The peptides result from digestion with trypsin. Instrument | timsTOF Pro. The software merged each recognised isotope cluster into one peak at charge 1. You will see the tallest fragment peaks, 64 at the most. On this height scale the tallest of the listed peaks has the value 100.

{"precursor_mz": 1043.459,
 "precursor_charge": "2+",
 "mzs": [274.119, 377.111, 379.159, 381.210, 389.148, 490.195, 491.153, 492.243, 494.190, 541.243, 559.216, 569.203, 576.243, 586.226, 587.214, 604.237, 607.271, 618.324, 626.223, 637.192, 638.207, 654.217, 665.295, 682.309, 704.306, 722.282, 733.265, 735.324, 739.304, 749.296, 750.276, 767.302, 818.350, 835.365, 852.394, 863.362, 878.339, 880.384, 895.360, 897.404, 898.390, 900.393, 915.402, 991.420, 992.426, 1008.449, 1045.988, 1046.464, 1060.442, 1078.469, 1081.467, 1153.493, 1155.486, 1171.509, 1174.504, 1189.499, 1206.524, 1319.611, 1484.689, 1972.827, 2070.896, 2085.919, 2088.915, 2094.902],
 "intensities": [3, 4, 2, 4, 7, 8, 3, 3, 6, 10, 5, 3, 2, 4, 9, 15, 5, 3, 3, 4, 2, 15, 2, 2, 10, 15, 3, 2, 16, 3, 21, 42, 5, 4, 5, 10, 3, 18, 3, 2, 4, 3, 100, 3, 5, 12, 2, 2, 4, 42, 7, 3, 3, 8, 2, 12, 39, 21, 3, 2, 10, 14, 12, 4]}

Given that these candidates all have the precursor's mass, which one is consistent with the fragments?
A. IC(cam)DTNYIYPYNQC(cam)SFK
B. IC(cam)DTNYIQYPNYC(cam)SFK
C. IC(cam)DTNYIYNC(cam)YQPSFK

Candidate B. For the b and y ions, the match counts are 11 for A, 17 for B and 10 for C.

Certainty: almost certain
Assigned peaks: 274.119 [b2], 377.111 [internal-C(cam)DT], 379.159 [internal-TNY], 381.210 [y3], 389.148 [b3], 490.195 [b4], 491.153 [internal-C(cam)DTN], 492.243 [internal-TNYI], 494.190 [internal-DTNY], 541.243 [y4], 576.243 [a5], 586.226 [b5-H2O], 587.214 [b5-NH3], 604.237 [b5], 704.306 [y5], 739.304 [a6], 749.296 [b6-H2O], 750.276 [b6-NH3], 767.302 [b6], 818.350 [y6], 852.394 [a7], 863.362 [b7-NH3], 880.384 [b7], 897.404 [y7-H2O], 915.402 [y7], 991.420 [b8-NH3], 1008.449 [b8], 1060.442 [y8-H2O], 1078.469 [y8], 1153.493 [b9-H2O], 1171.509 [b9], 1189.499 [y9-NH3], 1206.524 [y9], 1319.611 [y10], 1972.827 [y15]